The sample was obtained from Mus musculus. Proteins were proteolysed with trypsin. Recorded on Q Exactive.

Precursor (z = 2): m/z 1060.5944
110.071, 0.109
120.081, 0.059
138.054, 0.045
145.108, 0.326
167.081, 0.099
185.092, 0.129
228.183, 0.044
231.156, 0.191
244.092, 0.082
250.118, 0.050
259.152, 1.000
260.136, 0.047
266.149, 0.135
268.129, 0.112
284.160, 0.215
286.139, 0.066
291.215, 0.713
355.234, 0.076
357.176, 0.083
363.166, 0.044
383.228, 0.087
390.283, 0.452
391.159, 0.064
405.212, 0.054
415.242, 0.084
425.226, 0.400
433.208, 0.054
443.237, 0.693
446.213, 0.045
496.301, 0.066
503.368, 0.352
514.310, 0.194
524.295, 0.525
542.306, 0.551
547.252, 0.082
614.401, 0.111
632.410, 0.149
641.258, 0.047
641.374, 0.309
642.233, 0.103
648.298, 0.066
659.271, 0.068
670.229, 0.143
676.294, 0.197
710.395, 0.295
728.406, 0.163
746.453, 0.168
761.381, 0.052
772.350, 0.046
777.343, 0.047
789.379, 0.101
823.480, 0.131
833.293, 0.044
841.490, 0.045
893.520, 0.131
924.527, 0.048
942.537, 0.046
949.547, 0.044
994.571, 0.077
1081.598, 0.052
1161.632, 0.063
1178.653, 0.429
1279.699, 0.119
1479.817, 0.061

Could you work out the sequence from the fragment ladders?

With m/z 1060.5944 and charge 2+, the precursor has a neutral mass of 2119.174 Da.

Start at 19.018 (water plus a proton) and follow the y series from the C-terminus:
y1 291.215: +272.197 = K(+144.10)
y2 390.283: +99.068 = V
y3 503.368: +113.085 = L/I
y4 632.410: +129.042 = E
y5 746.453: +114.043 = N
y6 893.520: +147.067 = F
y7 994.571: +101.051 = T
y8 1081.598: +87.027 = S
y9 1178.653: +97.055 = P
y10 1279.699: +101.046 = T
y12 1479.817: +200.118 = a gap consistent with L/I + S, or T + V
From the end of the y ladder to the whole peptide (MH+): 640.36 = a gap of unknown composition

b ladder from the N-terminus, baseline proton = 1.007:
b1 259.152: +258.145 = N with the terminal +144.10
b3 443.237: +184.085 = a gap consistent with P + S
b4 542.306: +99.069 = V
b5 641.374: +99.068 = V
b6 728.406: +87.032 = S
b7 841.490: +113.084 = L/I
b8 942.537: +101.047 = T

The steps fix (itraq4)-N{184.085}VVSLTPSTFNELVK(itraq4), where a mass stands for residues that they leave open. Read L as L or I.

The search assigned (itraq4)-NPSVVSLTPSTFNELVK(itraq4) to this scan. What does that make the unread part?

PS weighs 184.085, for the gap of 184.085.
Whole peptide: calculated 2119.177 Da, measured 2119.174.

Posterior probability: 99%
Peak labels:
120.081,imm(F)
145.108,tag ion
167.081,int(PS-18)
185.092,int(PS)
231.156,a1
244.092,int(NE)
259.152,b1
266.149,int(PSV-18)
268.129,int(TPS-18)
284.160,int(PSV)
286.139,int(TPS)
291.215,y1
357.176,int(NEL)
363.166,int(TFN)
383.228,int(PSVV)
390.283,y2
391.159,int(FNE)
415.242,a3
425.226,b3-18
433.208,int(PSTF)
443.237,b3
503.368,y3
514.310,a4
524.295,b4-18
542.306,b4
547.252,int(PSTFN)
614.401,y4-18
632.410,y4
641.374,b5
676.294,int(PSTFNE)
710.395,b6-18
728.406,b6
746.453,y5
823.480,b7-18
841.490,b7
893.520,y6
924.527,b8-18
942.537,b8
994.571,y7
1081.598,y8
1161.632,y9-17
1178.653,y9
1279.699,y10
1479.817,y12